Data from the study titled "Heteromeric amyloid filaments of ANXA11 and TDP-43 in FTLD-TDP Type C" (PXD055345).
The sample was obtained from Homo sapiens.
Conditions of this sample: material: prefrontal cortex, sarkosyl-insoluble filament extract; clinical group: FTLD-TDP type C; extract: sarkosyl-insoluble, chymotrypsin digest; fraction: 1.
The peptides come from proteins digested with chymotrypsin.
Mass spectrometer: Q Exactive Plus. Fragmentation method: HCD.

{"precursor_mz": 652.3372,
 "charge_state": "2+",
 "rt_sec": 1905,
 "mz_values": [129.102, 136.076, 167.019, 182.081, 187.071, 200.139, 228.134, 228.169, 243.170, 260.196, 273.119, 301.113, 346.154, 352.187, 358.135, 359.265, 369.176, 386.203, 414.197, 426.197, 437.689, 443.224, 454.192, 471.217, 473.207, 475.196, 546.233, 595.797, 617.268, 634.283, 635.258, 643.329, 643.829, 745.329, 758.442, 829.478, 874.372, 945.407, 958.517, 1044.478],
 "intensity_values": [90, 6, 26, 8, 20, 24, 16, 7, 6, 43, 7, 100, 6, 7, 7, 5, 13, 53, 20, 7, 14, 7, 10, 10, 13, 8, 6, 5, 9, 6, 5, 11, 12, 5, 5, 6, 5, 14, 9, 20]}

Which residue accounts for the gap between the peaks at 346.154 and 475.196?
For a gap of 129.042, the match is glutamate (E), with residue mass 129.043.

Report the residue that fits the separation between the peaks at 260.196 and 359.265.
Gap of 99.069 observed, consistent with residue mass 99.068 for valine (V).

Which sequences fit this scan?
C[+57.0215]GKEAAQEAVKL
P(correct): 0.99

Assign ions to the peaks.
243.170 y2-NH3
260.196 y2
346.154 b3
359.265 y3
386.203 GKEA internal
437.689 b8^2
473.207 b9^2
475.196 b4
546.233 b5
617.268 b6
643.329 prec-H2O^2
643.829 prec-NH3^2
745.329 b7
758.442 y7
829.478 y8
874.372 b8
945.407 b9
958.517 y9
1044.478 b10

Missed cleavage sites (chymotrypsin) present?
None.